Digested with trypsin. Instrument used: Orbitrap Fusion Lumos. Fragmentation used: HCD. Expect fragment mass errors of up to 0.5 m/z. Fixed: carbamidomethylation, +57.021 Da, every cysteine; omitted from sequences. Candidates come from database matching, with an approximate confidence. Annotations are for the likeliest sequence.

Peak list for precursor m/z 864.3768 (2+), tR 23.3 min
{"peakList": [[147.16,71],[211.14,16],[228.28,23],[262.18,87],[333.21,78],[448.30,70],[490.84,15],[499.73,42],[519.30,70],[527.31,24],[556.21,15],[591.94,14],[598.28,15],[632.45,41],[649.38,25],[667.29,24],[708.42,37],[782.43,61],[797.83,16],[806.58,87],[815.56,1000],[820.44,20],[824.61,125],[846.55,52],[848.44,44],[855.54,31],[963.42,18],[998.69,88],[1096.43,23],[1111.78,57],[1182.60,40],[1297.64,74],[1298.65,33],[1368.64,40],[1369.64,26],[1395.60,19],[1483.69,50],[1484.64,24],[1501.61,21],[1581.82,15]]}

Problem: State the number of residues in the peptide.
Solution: Its length is 16 residues.

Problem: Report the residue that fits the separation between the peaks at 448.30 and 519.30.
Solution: Difference 71.00, in line with alanine (A) (residue mass 71.04).

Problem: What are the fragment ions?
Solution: y1 +K = 147.16, y2 +D = 262.18, y3 +A = 333.21, y4 +D = 448.30, y5 +A = 519.30, y6 +L = 632.45, y8 +SE = 848.44, y9 +D = 963.42, b2 +AR = 228.28, b5 +LGE = 527.31, b6 +A = 598.28, b10 = 1096.43, b13 +LAD = 1395.60, b2-NH3 = 211.14, b7-H3PO4 = 667.29, b8-H3PO4 = 782.43, b10-H3PO4 2+ = 499.73, b12-H3PO4 = 1182.60, b13-H3PO4 = 1297.64, b13-H3PO4 2+ = 649.38, b14-H3PO4 = 1368.64, b15-H3PO4 = 1483.69, precursor-H3PO4 2+ = 815.56, precursor-H2O 2+ = 855.54, b13-H3PO4 isotope = 1298.65, b15-H3PO4 isotope = 1484.64

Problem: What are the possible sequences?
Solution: ARLGEAS(ph)DSELADADK
Probability: 98%

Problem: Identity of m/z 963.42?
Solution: The ion y9 accounts for m/z 963.42: the last 9 residues (DSELADADK), charge 1+.

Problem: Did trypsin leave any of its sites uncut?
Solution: 1, located after R2.